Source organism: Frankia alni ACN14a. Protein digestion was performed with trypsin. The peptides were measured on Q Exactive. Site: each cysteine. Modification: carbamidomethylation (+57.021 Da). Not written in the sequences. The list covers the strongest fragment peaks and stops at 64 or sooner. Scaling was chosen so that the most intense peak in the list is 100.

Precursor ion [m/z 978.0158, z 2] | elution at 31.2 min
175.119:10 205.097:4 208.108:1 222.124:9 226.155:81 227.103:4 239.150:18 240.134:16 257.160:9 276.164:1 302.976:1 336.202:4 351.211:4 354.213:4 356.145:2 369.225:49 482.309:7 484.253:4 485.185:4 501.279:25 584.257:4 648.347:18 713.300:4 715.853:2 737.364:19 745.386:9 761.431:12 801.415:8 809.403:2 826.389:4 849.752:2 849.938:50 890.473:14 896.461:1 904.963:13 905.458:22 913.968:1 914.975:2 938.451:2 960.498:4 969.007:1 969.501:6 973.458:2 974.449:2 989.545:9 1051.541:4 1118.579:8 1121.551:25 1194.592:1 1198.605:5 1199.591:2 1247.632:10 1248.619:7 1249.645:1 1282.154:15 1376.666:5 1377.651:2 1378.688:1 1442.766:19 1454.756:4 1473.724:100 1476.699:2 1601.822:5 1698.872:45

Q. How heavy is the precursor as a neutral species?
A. Using (m/z − 1.00728) × 2, the mass is 1954.017 Da.

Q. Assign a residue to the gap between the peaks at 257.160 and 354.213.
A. With a residue mass of 97.053, proline (P) matches the gap of 97.053.

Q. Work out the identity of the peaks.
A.
m/z 175.119: y1
m/z 276.164: y2
m/z 501.279: y4
m/z 648.347: y5
m/z 761.431: y6
m/z 890.473: y7
m/z 989.545: y8
m/z 1118.579: y9
m/z 1247.632: y10
m/z 1376.666: y11
m/z 1473.724: y12
m/z 737.364: y12++
m/z 1601.822: y13
m/z 801.415: y13++
m/z 1698.872: y14
m/z 849.938: y14++
m/z 913.968: y15++
m/z 257.160: b2
m/z 354.213: b3
m/z 482.309: b4
m/z 1194.592: b10
m/z 1454.756: b12
m/z 484.253: y4-NH3
m/z 904.963: y15-H2O++
m/z 905.458: y15-NH3++
m/z 239.150: b2-H2O
m/z 240.134: b2-NH3
m/z 336.202: b3-H2O
m/z 969.007: precursor-H2O++
m/z 969.501: precursor-NH3++
m/z 226.155: int PK
m/z 227.103: int PE
m/z 356.145: int PEE
m/z 485.185: int PEEE
m/z 584.257: int PEEEV
m/z 713.300: int PEEEVE

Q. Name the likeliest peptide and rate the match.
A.
* KQPKPEEEVEIFPQTR (prob. 0.99)